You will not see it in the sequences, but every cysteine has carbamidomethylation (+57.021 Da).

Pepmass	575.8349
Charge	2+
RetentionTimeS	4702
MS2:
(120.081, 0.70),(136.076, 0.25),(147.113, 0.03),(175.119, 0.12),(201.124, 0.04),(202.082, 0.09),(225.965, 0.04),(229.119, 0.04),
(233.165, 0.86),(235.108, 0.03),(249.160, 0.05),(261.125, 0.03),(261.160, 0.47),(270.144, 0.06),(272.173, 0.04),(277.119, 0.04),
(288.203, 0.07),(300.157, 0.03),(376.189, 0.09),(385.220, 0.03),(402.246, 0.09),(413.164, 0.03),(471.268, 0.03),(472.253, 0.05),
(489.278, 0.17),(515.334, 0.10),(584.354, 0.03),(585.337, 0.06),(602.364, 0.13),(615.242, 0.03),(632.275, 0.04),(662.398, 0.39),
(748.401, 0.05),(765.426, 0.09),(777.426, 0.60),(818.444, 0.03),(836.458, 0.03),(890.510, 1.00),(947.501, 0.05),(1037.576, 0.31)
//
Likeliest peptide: IFLDFLNIR (prob. 99%)
Theoretical neutral mass: 1149.6546 Da
Intensity explained: 76%
Bond coverage: 8 of 8
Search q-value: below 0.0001
Measured neutral mass: 1149.655 Da
Stretches of unproven order: none
Fragment assignments: {"y7": 890.510, "a2": 233.165, "Imm-F": 120.081, "y6": 777.426, "b2": 261.160, "y5": 662.398, "y8": 1037.576, "y1": 175.119, "y4": 515.334, "int. FLD": 376.189, "y3": 402.246, "y2": 288.203, "int. LD-CO": 201.124, "int. LD": 229.119, "y3-NH3": 385.220}

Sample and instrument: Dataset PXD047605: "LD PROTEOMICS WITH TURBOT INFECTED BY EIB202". The sample derives from Scophthalmus maximus. Sample conditions: material: liver lipid droplets; time: 48 hours post-injection; treatment: PBS injection (control). Proteins were cut into peptides with trypsin. Fragmentation: HCD; instrument: Q Exactive HF.